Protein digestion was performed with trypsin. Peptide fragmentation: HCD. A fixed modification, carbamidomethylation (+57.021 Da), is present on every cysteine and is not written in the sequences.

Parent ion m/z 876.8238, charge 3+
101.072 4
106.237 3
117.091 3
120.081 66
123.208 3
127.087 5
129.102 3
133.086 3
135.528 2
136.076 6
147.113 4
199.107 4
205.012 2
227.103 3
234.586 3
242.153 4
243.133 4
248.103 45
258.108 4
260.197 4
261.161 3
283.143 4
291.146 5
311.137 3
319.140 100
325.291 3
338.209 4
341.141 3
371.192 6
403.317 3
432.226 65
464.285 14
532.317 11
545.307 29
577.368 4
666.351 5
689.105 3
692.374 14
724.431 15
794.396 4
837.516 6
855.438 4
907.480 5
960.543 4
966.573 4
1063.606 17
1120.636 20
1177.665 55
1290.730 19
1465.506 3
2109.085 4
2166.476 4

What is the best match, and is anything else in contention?
(carb)-GFALLFYLEQLLGGPEIFLGFLK
Assignment confidence: 0.99

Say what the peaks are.
319.140: b3
120.081: Imm-F
432.226: b4
1177.665: y11
248.103: b2
545.307: b5
1120.636: y10
1290.730: y12
1063.606: y9
724.431: y6
464.285: y4
692.374: b6
532.317: y9^2+
837.516: y7
136.076: Imm-Y
371.192: int(LEQ)
291.146: a3
147.113: y1
577.368: y5
260.197: y2
283.143: int(FY-CO)
258.108: int(EQ)
966.573: y8
855.438: b7
199.107: int(PE-CO)
243.133: int(LE)
101.072: Imm-Q
129.102: y1-H2O
227.103: int(PE)
311.137: int(FY)
261.161: int(LF)

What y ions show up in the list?
y1, y2, y4, y5, y6, y7, y8, y9, y10, y11 and y12.

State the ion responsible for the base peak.
That peak, m/z 319.140, is b3: the first 3 residues (GFA), charge 1+.